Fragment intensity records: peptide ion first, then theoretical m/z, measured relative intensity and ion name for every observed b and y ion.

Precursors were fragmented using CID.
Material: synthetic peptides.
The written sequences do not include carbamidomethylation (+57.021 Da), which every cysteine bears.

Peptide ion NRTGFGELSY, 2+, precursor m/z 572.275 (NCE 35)
{481.738, 100}[b9^2+] {875.437, 81}[b8] {269.113, 46}[y2]
{962.469, 45}[b9] {762.353, 34}[b7] {182.081, 17}[y1]
{382.197, 16}[y3] {438.222, 16}[b8^2+] {873.399, 14}[y8]
{271.151, 9}[b2] {429.220, 7}[b4] {372.199, 5}[b3]
{633.310, 4}[b6] {715.330, 3}[y6] {772.351, 3}[y7]
{511.240, 2}[y4]

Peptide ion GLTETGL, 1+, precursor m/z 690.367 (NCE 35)
{502.251, 100}[b5] {559.272, 68}[b6] {520.261, 34}[y5]
{401.203, 25}[b4] {419.214, 11}[y4] {290.171, 10}[y3]
{272.160, 5}[b3]

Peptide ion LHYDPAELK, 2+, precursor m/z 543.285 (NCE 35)
{835.420, 100}[y7] {251.150, 49}[b2] {557.329, 48}[y5]
{486.743, 40}[y8^2+] {529.241, 31}[b4] {826.373, 18}[b7]
{260.197, 11}[y2] {414.214, 11}[b3] {672.356, 11}[y6]
{939.457, 5}[b8]

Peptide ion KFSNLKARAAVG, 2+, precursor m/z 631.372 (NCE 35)
{593.856, 100}[b11^2+] {544.320, 42}[y6] {567.325, 42}[y11^2+]
{899.542, 21}[y9] {672.415, 16}[y7] {493.791, 15}[y10^2+]
{986.574, 15}[y10] {473.283, 9}[y5] {785.499, 9}[y8]
{508.804, 7}[b9^2+] {718.425, 7}[b6] {1133.643, 7}[y11]
{590.330, 6}[b5] {1087.637, 5}[b10] {945.563, 4}[b8]
{276.171, 3}[b2] {450.275, 3}[y9^2+] {363.203, 2}[b3]
{789.462, 2}[b7] {1016.600, 2}[b9] {317.182, 1}[y4]
{477.246, 1}[b4]

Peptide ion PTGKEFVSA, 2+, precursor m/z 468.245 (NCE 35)
{759.404, 100}[b7] {737.383, 75}[y7] {177.087, 49}[y2]
{423.224, 44}[y4] {380.205, 41}[b7^2+] {838.430, 38}[y8]
{199.108, 17}[b2] {660.335, 12}[b6] {384.224, 10}[b4]
{513.267, 6}[b5] {846.436, 4}[b8] {276.155, 3}[y3]
{330.671, 2}[b6^2+] {419.719, 2}[y8^2+] {552.266, 2}[y5]
{680.361, 2}[y6]

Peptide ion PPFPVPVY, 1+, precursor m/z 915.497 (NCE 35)
{538.302, 100}[b5] {378.202, 60}[y3] {734.424, 48}[b7]
{574.324, 42}[y5] {342.181, 30}[b3] {439.234, 28}[b4]
{818.445, 21}[y7] {721.392, 18}[y6] {635.355, 12}[b6]
{477.271, 5}[y4]

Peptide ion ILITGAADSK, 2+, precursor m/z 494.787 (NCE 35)
{762.399, 100}[y8] {649.315, 42}[y7] {227.175, 41}[b2]
{548.267, 22}[y6] {340.259, 13}[b3] {441.307, 11}[b4]
{234.145, 6}[y2] {381.703, 6}[y8^2+] {755.430, 6}[b8]
{875.483, 4}[y9] {349.172, 3}[y3] {420.209, 2}[y4]
{569.366, 2}[b6] {640.403, 2}[b7]

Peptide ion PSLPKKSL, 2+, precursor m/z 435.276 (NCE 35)
{572.377, 100}[y5] {369.729, 34}[b7^2+] {685.461, 26}[y6]
{326.213, 22}[b6^2+] {772.493, 22}[y7] {185.092, 19}[b2]
{651.419, 19}[b6] {386.750, 15}[y7^2+] {343.234, 12}[y6^2+]
{347.229, 12}[y3] {219.134, 11}[y2] {298.176, 11}[b3]
{523.324, 6}[b5] {738.451, 5}[b7] {475.324, 4}[y4]
{132.102, 2}[y1] {286.692, 2}[y5^2+] {395.229, 2}[b4]